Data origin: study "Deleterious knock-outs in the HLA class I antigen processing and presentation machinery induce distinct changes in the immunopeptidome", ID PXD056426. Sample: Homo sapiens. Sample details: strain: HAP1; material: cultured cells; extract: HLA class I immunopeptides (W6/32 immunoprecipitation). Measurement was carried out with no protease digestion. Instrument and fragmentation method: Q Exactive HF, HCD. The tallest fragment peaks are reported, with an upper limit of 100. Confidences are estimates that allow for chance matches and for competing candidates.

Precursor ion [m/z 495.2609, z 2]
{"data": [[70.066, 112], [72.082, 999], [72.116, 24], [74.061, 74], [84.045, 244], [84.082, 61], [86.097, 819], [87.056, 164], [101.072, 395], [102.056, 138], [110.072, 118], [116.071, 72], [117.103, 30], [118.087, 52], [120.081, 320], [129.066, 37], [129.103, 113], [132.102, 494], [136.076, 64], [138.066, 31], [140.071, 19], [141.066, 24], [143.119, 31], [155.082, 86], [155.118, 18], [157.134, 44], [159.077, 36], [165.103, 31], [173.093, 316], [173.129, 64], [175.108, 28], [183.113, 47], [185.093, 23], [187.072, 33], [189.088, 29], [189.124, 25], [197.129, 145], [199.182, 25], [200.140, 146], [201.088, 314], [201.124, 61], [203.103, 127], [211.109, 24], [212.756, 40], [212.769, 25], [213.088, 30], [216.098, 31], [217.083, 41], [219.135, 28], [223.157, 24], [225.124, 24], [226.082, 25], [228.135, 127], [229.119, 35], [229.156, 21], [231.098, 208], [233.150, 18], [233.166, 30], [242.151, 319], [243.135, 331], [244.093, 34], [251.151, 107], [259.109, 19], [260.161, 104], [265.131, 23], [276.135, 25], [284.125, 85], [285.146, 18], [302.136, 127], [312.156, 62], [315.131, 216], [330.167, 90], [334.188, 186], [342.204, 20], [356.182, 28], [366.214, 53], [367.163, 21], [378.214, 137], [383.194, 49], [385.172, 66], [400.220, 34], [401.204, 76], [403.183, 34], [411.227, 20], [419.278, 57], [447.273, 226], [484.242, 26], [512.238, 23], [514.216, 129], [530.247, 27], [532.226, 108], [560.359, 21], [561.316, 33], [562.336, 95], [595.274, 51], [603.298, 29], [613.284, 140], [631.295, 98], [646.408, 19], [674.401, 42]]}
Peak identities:
72.082: immonium V
74.061: a1
84.045: immonium E-H2O
86.097: immonium L/I
101.072: immonium Q
102.056: immonium E
132.102: y1
203.103: a2
213.088: b2-H2O
231.098: b2
242.151: y2-H2O
243.135: y2-NH3
260.161: y2
284.125: b3-H2O
302.136: b3
312.156: internal-TEV-H2O
330.167: internal-TEV
342.204: y3-NH3
385.172: b4-H2O
401.204: internal-ATEV
403.183: b4
514.216: b5-H2O
532.226: b5
603.298: a6
613.284: b6-H2O
631.295: b6
Possible identities:
1) TEATEVVQL | fairly confident
Modified residues: none | Molecular formula: C42H72N10O17 | Monoisotopic mass: 988.5077 Da | Precursor mass error: -0.4 ppm | Protein: Fanconi anemia group D2 protein (FANCD2, Q9BXW9) | Location: 952-960 | Taxon: Homo sapiens | Neutral mass: 988.507 Da